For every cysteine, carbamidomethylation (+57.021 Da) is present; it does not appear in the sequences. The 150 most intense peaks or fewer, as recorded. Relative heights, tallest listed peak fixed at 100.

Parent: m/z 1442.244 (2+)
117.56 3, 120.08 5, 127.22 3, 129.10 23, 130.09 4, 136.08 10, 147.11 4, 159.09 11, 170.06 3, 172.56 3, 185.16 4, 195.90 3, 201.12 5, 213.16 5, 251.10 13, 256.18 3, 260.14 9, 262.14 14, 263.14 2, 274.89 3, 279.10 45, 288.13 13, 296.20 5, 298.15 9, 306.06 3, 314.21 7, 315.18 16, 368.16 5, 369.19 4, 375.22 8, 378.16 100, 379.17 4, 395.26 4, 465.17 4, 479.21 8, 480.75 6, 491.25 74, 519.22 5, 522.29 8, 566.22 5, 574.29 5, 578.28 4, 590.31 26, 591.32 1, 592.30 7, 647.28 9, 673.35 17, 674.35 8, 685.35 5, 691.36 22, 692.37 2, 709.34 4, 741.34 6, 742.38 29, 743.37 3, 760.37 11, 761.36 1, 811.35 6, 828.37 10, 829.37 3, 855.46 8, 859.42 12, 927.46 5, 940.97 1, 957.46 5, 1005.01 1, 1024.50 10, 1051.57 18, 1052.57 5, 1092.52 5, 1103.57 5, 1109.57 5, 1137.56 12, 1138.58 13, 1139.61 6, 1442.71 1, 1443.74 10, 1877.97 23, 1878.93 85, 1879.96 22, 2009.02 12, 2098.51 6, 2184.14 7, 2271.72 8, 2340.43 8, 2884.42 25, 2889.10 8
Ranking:
1) DYVIVTWKPPNTTTESPVIGYFIDK | 0.99
Chemical formula: C136H203N29O40
Calculated monoisotopic mass: 2882.4742 Da
Protein match: Myomesin 2 (Myom2, Q14BI5)
Residues: 397-421
Taxon: Mus musculus
Measured neutral mass: 2882.473 Da
Peak labels:
- imm(F), 120.08
- y1-H2O, 129.10
- y1-NH3, 130.09
- imm(Y), 136.08
- y1, 147.11
- imm(W), 159.09
- internal-VI-CO, 185.16
- internal-VT, 201.12
- internal-VI, 213.16
- a2, 251.10
- internal-TW-CO, 260.14
- y2, 262.14
- y2 isotope, 263.14
- b2, 279.10
- internal-TW, 288.13
- internal-IVT-H2O, 296.20
- internal-IVT, 314.21
- internal-WK, 315.18
- internal-GYF, 368.16
- y3, 375.22
- b3, 378.16
- b3 isotope, 379.17
- b4, 491.25
- y4, 522.29
- b5, 590.31
- b5 isotope, 591.32
- b6-H2O, 673.35
- b6-H2O isotope, 674.35
- y5, 685.35
- b6, 691.36
- b6 isotope, 692.37
- y6, 742.38
- y6 isotope, 743.37
- y7, 855.46
- b7-H2O, 859.42
- y9, 1051.57
- y9 isotope, 1052.57
- y20-H2O++, 1138.58
- y17, 1878.93

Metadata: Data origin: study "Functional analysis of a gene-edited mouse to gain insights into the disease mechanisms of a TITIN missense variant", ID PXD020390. Taxonomy: Mus musculus. Recorded for this sample: material: heart. The digestion used trypsin. For these measurements the instrument was Q Exactive.